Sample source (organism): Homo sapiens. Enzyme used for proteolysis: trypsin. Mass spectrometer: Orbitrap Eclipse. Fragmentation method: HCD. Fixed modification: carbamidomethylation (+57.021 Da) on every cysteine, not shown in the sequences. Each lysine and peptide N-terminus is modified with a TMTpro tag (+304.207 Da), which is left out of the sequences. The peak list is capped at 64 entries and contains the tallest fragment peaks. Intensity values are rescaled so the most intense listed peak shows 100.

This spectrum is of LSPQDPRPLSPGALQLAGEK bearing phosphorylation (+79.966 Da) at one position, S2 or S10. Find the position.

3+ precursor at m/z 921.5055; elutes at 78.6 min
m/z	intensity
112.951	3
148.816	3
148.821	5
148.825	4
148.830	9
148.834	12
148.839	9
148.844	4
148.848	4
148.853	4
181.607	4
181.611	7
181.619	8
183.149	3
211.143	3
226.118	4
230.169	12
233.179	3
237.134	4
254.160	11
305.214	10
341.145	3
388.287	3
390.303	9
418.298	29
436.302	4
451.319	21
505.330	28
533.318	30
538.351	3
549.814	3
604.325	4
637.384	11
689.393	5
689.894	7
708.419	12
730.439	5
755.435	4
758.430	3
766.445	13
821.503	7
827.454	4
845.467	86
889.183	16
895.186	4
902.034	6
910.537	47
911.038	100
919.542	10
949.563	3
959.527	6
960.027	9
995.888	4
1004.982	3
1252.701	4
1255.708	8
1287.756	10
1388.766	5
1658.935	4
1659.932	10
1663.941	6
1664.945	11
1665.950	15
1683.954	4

The modification is on S10: LSPQDPRPLS(ph)PGALQLAGEK. ion(s): b(2) at 505.330, b(5) at 845.467 and y(15) 2+ at 959.527 | fits: S10 | does not fit: S2.

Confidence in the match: confident
Interpreted peaks:
- 451.319: y(1)
- 637.384: y(3)
- 708.419: y(4)
- 821.503: y(5)
- 949.563: y(6)
- 1287.756: y(10)
- 959.527: y(15) 2+
- 418.298: b(1)
- 505.330: b(2)
- 730.439: b(4)
- 845.467: b(5)
- 549.814: b(7) 2+
- 910.537: y(15)-H3PO4 2+
- 827.454: b(5)-H2O
- 689.393: b(10)-H3PO4 2+
- 390.303: a(1)
- 183.149: PL-CO internal
- 211.143: PL internal
- 226.118: PQ internal
- 254.160: PR internal
- 341.145: PQD internal
- 305.214: cleaved tag
- 689.894: b(10)-H3PO4 2+ isotope
- 911.038: y(15)-H3PO4 2+ isotope
- 960.027: y(15) 2+ isotope